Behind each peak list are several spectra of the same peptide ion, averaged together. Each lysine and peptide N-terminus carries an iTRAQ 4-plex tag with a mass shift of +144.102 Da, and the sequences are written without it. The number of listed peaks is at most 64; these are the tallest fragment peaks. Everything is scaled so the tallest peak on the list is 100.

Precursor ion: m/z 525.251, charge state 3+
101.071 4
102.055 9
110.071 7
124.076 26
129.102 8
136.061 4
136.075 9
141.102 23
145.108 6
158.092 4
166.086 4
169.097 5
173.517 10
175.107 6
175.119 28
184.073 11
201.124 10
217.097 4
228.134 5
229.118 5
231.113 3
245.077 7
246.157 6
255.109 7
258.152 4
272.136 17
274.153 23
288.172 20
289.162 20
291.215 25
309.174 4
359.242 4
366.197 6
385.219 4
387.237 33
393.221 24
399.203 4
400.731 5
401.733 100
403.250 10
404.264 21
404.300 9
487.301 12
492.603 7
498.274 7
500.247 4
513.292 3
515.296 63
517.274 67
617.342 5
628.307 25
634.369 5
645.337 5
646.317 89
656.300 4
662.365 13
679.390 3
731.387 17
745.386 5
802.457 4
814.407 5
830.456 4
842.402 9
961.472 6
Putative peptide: ELQFS[Phospho]VEDINR
Probability correct: 0.99
Modified residues: phosphorylation on S5; Formula: C62[13C]3H105N17[15N]O25P; Calculated mass: 1572.7307 Da; Explained intensity: 57%; Bonds covered: 9 of 10
Interpreted peaks:
101.071 4 imm(Q)
102.055 9 imm(E)
110.071 7 n/a
124.076 26 n/a
129.102 8 n/a
136.061 4 n/a
136.075 9 n/a
141.102 23 n/a
145.108 6 tag ion
158.092 4 y1-NH3
166.086 4 n/a
169.097 5 n/a
173.517 10 n/a
175.107 6 n/a
175.119 28 y1
184.073 11 n/a
201.124 10 internal VE-CO
217.097 4 n/a
228.134 5 internal IN
229.118 5 internal VE
231.113 3 n/a
245.077 7 internal ED
246.157 6 a1
255.109 7 n/a
258.152 4 n/a
272.136 17 y2-NH3
274.153 23 b1
288.172 20 n/a
289.162 20 y2
291.215 25 n/a
309.174 4 n/a
359.242 4 a2
366.197 6 n/a
385.219 4 y3-NH3
387.237 33 b2
393.221 24 n/a
399.203 4 n/a
400.731 5 n/a
401.733 100 n/a
403.250 10 n/a
404.264 21 n/a
404.300 9 n/a
487.301 12 a3
492.603 7 n/a
498.274 7 b3-NH3
500.247 4 y4-NH3
513.292 3 n/a
515.296 63 b3
517.274 67 y4
617.342 5 n/a
628.307 25 y5-H2O
634.369 5 a4
645.337 5 b4-NH3
646.317 89 y5
656.300 4 n/a
662.365 13 b4
679.390 3 n/a
731.387 17 b5-H3PO4
745.386 5 y6
802.457 4 n/a
814.407 5 y7-H3PO4
830.456 4 b6-H3PO4
842.402 9 n/a
961.472 6 y8-H3PO4

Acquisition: The sample was prepared from Plasmodium falciparum. The peptide ions were fragmented by HCD.